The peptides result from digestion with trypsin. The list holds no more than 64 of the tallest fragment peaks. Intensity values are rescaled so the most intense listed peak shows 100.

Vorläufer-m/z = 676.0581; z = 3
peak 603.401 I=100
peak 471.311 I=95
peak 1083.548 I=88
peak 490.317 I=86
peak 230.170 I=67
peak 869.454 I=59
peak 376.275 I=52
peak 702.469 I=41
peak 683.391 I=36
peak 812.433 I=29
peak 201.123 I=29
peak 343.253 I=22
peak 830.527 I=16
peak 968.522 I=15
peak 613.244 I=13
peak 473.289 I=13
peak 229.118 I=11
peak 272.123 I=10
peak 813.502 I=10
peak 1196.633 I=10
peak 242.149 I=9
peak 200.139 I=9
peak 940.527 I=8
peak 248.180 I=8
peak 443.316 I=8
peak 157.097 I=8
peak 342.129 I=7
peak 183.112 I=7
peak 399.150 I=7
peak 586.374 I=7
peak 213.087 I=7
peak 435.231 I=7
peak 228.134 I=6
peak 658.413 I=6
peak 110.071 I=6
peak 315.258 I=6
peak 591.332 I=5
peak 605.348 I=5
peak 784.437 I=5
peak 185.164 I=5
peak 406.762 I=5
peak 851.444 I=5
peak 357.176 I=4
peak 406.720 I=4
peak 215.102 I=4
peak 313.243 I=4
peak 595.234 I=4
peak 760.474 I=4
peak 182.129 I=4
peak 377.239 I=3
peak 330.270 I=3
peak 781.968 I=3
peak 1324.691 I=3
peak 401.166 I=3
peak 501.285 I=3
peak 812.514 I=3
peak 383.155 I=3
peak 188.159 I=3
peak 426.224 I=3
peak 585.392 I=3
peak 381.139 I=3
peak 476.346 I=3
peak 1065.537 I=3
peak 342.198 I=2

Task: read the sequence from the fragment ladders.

The precursor appears at m/z 676.0581 with charge 3+; its neutral mass is 2025.152 Da.

Stepping through the y ions from the C-terminus, beginning from water plus a proton (19.018):
y1 376.275: +357.257 = K(+229.16)
y2 490.317: +114.042 = N
y3 603.401: +113.084 = L/I
y4 702.469: +99.068 = V
y5 830.527: +128.058 = Q
What is left from the last y ion to MH+: 1195.63 = residues left unassigned

b fragments, read from the N-terminus, starting with one proton (1.007):
b1 343.253: +342.246 = L/I with the terminal +229.16
b2 471.311: +128.058 = Q
b4 683.391: +212.080 = a gap that fits D + P (order open)
b5 812.433: +129.042 = E
b6 869.454: +57.021 = G
b7 968.522: +99.068 = V
b8 1083.548: +115.026 = D
b9 1196.633: +113.085 = L/I
b10 1324.691: +128.058 = Q

Sequence with mass gaps: (tmt)-LQ[212.080 Da]EGVDLQVLNK(tmt). Any L could be I.

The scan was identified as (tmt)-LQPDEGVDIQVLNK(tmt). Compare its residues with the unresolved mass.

- PD: calculated 212.080, observed 212.080
Calculated mass 2025.151 Da; observed 2025.152 Da.

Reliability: 0.99
Ions assigned: 157.097 is internal GV, 200.139 is internal QV-28, 201.123 is internal DI-28, 213.087 is internal PD, 215.102 is internal VD, 228.134 is internal QV, 229.118 is internal DI, 230.170 is intact tag, 242.149 is internal IQ, 272.123 is internal GVD, 315.258 is a1, 342.129 is internal PDE, 343.253 is b1, 357.176 is internal DIQ, 376.275 is y1, 399.150 is internal PDEG, 401.166 is internal DEGV, 443.316 is a2, 471.311 is b2, 473.289 is y2-17, 490.317 is y2, 585.392 is y3-18, 586.374 is y3-17, 603.401 is y3, 613.244 is internal PDEGVD, 683.391 is b4, 702.469 is y4, 784.437 is a5, 812.433 is b5, 813.502 is y5-17, 830.527 is y5, 851.444 is b6-18, 869.454 is b6, 940.527 is a7, 968.522 is b7, 1065.537 is b8-18, 1083.548 is b8, 1196.633 is b9, 1324.691 is b10